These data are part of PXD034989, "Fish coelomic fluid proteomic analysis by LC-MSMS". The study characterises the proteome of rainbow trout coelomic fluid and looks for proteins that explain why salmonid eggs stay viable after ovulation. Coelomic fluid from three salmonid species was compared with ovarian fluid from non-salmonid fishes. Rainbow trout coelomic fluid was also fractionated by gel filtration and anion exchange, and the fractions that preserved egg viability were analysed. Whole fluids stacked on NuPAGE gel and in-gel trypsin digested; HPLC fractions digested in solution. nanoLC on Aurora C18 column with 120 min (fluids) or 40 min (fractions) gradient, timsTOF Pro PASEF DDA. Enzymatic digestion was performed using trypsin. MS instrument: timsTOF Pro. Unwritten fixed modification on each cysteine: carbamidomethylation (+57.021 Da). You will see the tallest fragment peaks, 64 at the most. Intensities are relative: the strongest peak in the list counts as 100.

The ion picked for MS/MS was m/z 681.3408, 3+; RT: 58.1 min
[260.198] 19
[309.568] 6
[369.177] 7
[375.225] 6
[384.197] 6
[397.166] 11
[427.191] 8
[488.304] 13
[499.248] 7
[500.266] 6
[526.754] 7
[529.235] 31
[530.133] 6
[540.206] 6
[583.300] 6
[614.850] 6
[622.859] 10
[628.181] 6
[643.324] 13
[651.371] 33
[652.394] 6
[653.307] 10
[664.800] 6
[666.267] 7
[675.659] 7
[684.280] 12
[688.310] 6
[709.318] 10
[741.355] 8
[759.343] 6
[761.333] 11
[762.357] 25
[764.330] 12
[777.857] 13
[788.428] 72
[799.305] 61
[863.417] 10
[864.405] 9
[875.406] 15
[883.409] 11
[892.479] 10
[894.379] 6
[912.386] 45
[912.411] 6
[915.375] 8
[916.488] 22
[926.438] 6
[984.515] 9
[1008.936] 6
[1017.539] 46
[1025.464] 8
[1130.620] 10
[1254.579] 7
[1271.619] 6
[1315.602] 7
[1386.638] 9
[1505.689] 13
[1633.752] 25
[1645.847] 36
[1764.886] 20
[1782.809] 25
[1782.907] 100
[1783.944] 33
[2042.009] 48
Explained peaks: 260.198 y2 +LK, 375.225 y3 +D, 488.304 y4 +L, 651.371 y5 +Y, 788.428 y6 +H, 916.488 y7 +Q, 1017.539 y8 +T, 1130.620 y9 +L, 1645.847 y14, 1782.907 y15 +H, 397.166 b3 +MQH, 684.280 b6 +ASE, 799.305 b7 +D, 912.386 b8 +L, 1025.464 b9 +L, 1254.579 b11 +TQ, 777.857 b13^2 +HY, 1782.809 b15 +LD, 500.266 y8-H2O^2, 1764.886 y15-H2O, 666.267 b6-H2O, 894.379 b8-H2O, 883.409 b15-NH3^2, 369.177 a3, 675.659 prec-NH3^3, 2042.009 prec
ID: MQHASEDLLTQHYLDLK
Assignment confidence: 99%
Theoretical neutral mass: 2040.9939 Da | Mass error: +3.3 ppm | Explained intensity: 62% | Bonds covered: 12 of 16 | Protein match: Nucleoside diphosphate kinase (LOC118494278, A0A8C9XU58) | Measured neutral mass: 2041.001 Da